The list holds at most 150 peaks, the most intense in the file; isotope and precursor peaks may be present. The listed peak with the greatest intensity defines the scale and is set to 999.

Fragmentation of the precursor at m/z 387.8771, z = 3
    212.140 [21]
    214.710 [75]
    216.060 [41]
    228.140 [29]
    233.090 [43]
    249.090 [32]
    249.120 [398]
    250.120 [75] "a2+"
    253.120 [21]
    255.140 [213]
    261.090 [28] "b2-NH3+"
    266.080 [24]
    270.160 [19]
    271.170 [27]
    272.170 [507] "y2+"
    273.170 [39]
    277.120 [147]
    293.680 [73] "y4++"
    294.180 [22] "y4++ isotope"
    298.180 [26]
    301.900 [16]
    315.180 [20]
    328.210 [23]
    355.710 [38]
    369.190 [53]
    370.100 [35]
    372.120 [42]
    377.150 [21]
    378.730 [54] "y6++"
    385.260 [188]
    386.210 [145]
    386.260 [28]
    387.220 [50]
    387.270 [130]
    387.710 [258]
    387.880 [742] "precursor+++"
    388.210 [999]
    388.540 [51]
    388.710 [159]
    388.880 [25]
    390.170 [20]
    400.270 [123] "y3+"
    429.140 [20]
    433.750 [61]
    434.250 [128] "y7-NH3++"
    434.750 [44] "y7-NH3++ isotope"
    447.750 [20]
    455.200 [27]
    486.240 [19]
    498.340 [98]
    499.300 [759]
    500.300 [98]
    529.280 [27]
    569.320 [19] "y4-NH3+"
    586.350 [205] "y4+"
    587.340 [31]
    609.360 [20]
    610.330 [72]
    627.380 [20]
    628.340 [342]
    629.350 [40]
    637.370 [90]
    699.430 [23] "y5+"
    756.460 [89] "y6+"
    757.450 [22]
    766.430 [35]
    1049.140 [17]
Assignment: NYQGIWKPR
Confidence: confident, 99%
Theoretical neutral mass: 1160.6091 Da
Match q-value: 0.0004
Stretches of unproven order: N1-Q3, P8-R9

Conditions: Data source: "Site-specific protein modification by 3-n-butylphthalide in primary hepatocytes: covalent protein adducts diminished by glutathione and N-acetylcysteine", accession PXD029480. Species: Rattus norvegicus. Primary rat hepatocyte proteins digested and analysed by LC-MS/MS on a Q Exactive HF-X to identify 3-OH-NBP-modified Cys, Lys and Ser sites. The proteins had been digested by trypsin. Instrument of acquisition: Q Exactive HF-X.